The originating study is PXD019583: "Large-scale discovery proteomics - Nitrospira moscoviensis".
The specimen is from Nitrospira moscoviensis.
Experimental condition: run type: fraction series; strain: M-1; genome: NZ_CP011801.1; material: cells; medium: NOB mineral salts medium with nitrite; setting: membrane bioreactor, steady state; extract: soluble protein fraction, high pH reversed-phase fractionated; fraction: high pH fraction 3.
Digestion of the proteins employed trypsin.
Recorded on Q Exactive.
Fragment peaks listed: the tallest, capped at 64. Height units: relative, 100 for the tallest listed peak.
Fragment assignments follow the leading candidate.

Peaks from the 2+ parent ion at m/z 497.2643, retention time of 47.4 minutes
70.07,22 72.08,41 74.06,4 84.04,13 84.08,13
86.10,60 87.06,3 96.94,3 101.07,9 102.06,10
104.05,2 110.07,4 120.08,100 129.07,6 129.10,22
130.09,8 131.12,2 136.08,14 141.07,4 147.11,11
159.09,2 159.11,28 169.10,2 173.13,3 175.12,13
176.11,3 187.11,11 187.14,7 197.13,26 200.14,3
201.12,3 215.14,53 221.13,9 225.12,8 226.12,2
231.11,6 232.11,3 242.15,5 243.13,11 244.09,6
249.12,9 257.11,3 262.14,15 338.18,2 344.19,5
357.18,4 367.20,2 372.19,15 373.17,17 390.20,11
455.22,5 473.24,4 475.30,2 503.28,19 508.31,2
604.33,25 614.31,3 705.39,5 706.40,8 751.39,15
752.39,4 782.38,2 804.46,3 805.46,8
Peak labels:
m/z 147.11: y_1 +K
m/z 262.14: y_2 +D
m/z 503.28: y_4 +LQ
m/z 751.39: y_6 +FT
m/z 243.13: b_2 +EL
m/z 390.20: b_3 +F
m/z 604.33: b_5 +TL
m/z 129.10: y_1-H2O
m/z 130.09: y_1-NH3
m/z 373.17: y_3-NH3
m/z 367.20: y_6-H2O^2
m/z 225.12: b_2-H2O
m/z 372.19: b_3-H2O
m/z 473.24: b_4-H2O
m/z 102.06: a_1
m/z 215.14: a_2
m/z 221.13: FT-CO internal
m/z 231.11: FT-H2O internal
m/z 242.15: LQ internal
m/z 244.09: QD internal
m/z 249.12: FT internal
m/z 357.18: LQD internal
m/z 74.06: immonium T
m/z 84.04: immonium E-H2O
m/z 84.08: immonium K-NH3
m/z 86.10: immonium L/I
m/z 101.07: immonium Q
m/z 120.08: immonium F
Peptide candidates: {"ELFTLQDK": 0.99}
PTMs: none | Molecular formula: C45H72N10O15 | Precursor error: -3.8 ppm | Matched intensity: 65% | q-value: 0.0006 | Protein match: DUF4340 domain-containing protein (NITMOv2_1172, A0A0K2G9H5) | Measured neutral mass: 992.514 Da | Residues whose order the peaks leave open: E1-L2